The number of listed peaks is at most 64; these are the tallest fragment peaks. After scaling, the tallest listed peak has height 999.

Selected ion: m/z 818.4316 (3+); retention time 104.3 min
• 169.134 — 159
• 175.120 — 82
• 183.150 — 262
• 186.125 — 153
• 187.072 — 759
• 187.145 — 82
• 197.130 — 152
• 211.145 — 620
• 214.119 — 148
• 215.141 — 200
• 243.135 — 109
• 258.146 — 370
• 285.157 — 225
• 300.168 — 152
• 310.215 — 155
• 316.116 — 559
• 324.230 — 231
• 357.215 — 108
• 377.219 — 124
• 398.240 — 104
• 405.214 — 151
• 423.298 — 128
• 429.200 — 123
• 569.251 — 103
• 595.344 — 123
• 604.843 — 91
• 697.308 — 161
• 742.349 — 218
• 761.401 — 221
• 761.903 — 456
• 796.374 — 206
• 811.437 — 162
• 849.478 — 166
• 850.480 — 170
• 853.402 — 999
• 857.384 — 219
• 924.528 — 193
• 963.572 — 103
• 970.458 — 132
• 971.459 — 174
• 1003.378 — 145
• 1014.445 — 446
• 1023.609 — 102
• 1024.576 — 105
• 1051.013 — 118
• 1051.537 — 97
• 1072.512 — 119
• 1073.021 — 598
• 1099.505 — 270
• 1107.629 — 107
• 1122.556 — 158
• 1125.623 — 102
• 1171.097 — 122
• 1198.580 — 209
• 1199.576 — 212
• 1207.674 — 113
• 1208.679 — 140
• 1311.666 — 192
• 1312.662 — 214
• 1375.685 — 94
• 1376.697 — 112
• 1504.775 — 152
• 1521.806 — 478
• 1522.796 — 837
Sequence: GEELFTGVVPILVELDGDVNGH[Oxidation]K (0.75)
Precursor neutral mass: 2452.273 Da
Labelled peaks: b2 187.072 | int TGV 258.146 | y2 300.168 | int VPI 310.215 | b3 316.116 | int PIL 324.230 | int TGVV 357.215 | int FTGV 405.214 | int VPIL 423.298 | b4 429.200 | y7 742.349 | y14^2 761.401 | y8 857.384 | y9 970.458 | y10 1099.505 | y11 1198.580 | y11 M+1 1199.576 | y12 1311.666 | y12 M+1 1312.662 | y14-NH3 1504.775 | y14 1521.806 | y14 M+1 1522.796

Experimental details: The biological source of the sample is Homo sapiens. Sample details: strain: HEK293T; material: cells; genotype: overexpression of Flag-tagged human RIPK1; treatment: anti-Flag pull-down of Flag-RIPK1; extract: anti-Flag immunoprecipitate, in-gel tryptic digest. Proteolysis was carried out with trypsin. Precursors were fragmented using HCD; instrument: Orbitrap Fusion.